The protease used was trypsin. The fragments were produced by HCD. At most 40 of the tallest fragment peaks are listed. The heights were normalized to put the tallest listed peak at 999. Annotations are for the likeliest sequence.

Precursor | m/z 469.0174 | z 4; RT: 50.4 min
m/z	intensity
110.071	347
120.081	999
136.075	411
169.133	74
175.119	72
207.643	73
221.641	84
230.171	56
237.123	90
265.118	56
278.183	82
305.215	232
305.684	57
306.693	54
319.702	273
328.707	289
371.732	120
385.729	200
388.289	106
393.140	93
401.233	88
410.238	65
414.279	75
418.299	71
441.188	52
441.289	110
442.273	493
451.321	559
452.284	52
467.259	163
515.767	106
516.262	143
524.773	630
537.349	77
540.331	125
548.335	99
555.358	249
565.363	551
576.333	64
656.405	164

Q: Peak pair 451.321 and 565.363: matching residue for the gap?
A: gap=114.042; residue=asparagine (N); residue mass=114.043

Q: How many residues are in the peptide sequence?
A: Peptide length = 10 residues.

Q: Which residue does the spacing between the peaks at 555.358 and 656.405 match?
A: Peak-to-peak difference 101.047; matches threonine (T), residue mass 101.048.

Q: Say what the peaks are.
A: 451.321 -> y1 +K(+304.21), 565.363 -> y2 +N, 442.273 -> b1 +(+304.21)-H, 221.641 -> b1²⁺, 555.358 -> b2 +L, 278.183 -> b2²⁺, 656.405 -> b3 +T, 328.707 -> b3²⁺, 410.238 -> b4²⁺ +Y, 467.259 -> b5²⁺ +N, 524.773 -> b6²⁺ +D, 548.335 -> y2-NH3, 537.349 -> b2-H2O, 319.702 -> b3-H2O²⁺, 401.233 -> b4-H2O²⁺, 515.767 -> b6-H2O²⁺, 516.262 -> b6-NH3²⁺, 414.279 -> a1, 237.123 -> internal TY-CO, 265.118 -> internal TY, 393.140 -> internal YND, 110.071 -> imm(H), 120.081 -> imm(F), 136.075 -> imm(Y), 305.215 -> whole tag

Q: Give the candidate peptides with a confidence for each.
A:
  (+304.21)-HLTYNDFINK(+304.21), near certain, 99%

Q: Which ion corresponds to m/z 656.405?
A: What appears at m/z 656.405 is b3, namely the first 3 residues (HLT), charge 1+.

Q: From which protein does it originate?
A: DNA topoisomerase 2-beta (TOP2B, Q02880), residues 713 to 722.

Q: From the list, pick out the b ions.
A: b1, b2, b3, b4, b5 and b6.

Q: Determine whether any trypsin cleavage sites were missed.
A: No missed cleavages.